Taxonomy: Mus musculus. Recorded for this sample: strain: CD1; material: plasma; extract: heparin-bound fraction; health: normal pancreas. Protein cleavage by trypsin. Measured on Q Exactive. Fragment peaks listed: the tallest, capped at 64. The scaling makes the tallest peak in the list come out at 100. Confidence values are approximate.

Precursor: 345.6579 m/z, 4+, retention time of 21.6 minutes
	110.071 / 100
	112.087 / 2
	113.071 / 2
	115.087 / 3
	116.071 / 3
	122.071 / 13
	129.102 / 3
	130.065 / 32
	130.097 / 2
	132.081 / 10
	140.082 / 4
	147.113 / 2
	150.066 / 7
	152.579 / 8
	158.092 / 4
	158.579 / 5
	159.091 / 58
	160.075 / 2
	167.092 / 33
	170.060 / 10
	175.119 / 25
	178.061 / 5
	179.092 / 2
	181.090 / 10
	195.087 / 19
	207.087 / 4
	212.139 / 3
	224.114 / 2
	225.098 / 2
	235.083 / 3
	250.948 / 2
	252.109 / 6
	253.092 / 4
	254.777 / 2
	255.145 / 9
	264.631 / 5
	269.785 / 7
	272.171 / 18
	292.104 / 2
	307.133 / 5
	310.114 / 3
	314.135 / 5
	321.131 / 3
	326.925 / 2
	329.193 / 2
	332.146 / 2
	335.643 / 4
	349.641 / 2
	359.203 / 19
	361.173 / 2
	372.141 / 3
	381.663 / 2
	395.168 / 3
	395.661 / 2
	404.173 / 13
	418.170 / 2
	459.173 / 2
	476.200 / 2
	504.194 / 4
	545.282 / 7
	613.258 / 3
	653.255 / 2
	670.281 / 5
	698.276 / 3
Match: [+57.0215]-HGHDHGHWSPR
P(correct): 0.30
Runners-up: H[+57.0215]GHDHGHWSPR (prob. 0.20); HGHD[+57.0215]HGHWSPR (prob. 0.10); HGHDH[+57.0215]GHWSPR (prob. 0.05); something else (prob. 0.35)
Same sequence; the site is what is uncertain.
Precursor neutral mass: 1378.602 Da
Fragment matches, assuming the first: 110.071: imm. H, 159.091: imm. W, 167.092: a1, 175.119: y1, 359.203: y3, 195.087: b1, 272.171: y2, 255.145: y2-NH3, 545.282: y4, 252.109: b2, 670.281: a6, 264.631: y4-NH3 2+, 158.092: y1-NH3, 504.194: b4, 253.092: int HD, 310.114: int GHD, 698.276: b6, 321.131: b5 2+, 476.200: a4, 112.087: imm. R-NH3, 418.170: b7 2+, 225.098: int HD-CO, 349.641: b6 2+, 361.173: a3, 332.146: int HGH, 224.114: a2